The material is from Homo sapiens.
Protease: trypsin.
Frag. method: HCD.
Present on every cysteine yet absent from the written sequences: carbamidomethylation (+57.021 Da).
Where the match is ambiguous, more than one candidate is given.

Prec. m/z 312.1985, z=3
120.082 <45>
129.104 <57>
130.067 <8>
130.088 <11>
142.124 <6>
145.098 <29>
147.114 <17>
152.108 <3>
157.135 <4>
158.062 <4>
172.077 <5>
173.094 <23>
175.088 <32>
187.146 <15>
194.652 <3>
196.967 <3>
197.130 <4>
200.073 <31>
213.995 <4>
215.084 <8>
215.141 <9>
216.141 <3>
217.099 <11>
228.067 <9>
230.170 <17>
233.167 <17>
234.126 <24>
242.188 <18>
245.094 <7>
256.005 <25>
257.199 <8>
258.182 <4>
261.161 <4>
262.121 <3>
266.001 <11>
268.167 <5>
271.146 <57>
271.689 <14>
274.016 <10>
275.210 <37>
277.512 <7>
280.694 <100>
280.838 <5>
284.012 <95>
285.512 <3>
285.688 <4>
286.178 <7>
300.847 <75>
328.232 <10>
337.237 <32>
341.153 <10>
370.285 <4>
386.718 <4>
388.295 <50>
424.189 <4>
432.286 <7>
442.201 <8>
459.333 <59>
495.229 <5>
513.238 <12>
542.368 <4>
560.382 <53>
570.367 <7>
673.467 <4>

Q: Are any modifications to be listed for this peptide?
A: No, none.

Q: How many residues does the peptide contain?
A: Length: 8 residues.

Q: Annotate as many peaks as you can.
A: 280.694 y(5)++, 459.333 y(4), 129.104 y(1)-H2O, 560.382 y(5), 388.295 y(3), 120.082 immonium F, 275.210 y(2), 337.237 y(6)++, 145.098 TA-CO internal, 234.126 a(2), 173.094 TA internal, 242.188 IK internal, 147.114 y(1), 233.167 FL-CO internal, 230.170 y(4)++, 187.146 LT-CO internal, 271.689 y(5)-H2O++, 130.088 y(1)-NH3, 328.232 y(6)-H2O++, 215.141 LT internal, 257.199 y(2)-H2O, 286.178 LTA internal, 245.094 b(2)-NH3, 268.167 LTA-H2O internal, 673.467 y(6), 258.182 y(2)-NH3, 542.368 y(5)-H2O, 197.130 LT-H2O internal, 370.285 y(3)-H2O, 261.161 FL internal, 194.652 y(3)++, 262.121 b(2)

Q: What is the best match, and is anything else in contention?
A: NFLTAIKK (99%)